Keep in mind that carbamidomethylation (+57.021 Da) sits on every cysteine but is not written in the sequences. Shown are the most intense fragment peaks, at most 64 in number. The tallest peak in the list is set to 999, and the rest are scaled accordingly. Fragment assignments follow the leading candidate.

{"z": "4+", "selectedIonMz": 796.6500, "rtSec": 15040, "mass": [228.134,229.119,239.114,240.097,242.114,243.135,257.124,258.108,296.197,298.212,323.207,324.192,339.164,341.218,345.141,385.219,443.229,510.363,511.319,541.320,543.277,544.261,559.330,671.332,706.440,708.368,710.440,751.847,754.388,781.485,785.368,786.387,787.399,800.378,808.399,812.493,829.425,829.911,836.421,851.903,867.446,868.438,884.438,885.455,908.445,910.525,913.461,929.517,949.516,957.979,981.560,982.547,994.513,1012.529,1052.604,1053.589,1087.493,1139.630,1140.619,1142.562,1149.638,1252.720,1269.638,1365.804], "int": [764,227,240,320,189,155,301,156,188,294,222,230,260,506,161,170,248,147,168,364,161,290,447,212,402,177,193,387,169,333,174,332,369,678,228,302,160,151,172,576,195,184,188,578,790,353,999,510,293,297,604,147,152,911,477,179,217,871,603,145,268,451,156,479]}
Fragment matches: 559.330 y4; 885.455 y7 +NPD; 443.229 y7++; 544.261 y9++ +SD; 751.847 y13++; 851.903 y15++ +SL; 908.445 y16++ +L; 957.979 y17++ +V; 543.277 b5; 671.332 b6 +Q; 800.378 b7 +E; 913.461 b8 +L; 1012.529 b9 +V; 1269.638 b11 +QQ[Deamidated]; 541.320 y4-H2O; 754.388 y6-NH3; 867.446 y7-H2O; 994.513 b9-H2O; 341.218 int(LVQ); 345.141 int(TQD); 385.219 int(DLR)
Best match: KPSETQELVQQ[Deamidated]VLSLATQDSDNPDLRDR
Conf.: 45%
Alternative assignments: KPSETQELVQ[Deamidated]QVLSLATQDSDNPDLRDR (30%); KPSETQELVQQVLSLATQDSDNPDLRDR via the M+1 peak (10%)
Neutral mass: 3182.571 Da

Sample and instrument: The sample comes from Homo sapiens. Sample details: material: eutopic endometrial stromal cells; clinical group: control (no endometriosis); method: SILAC spike-in standard, Q Exactive LC-MS/MS. The protein sample was treated with trypsin for digestion. Fragmentation was carried out by HCD.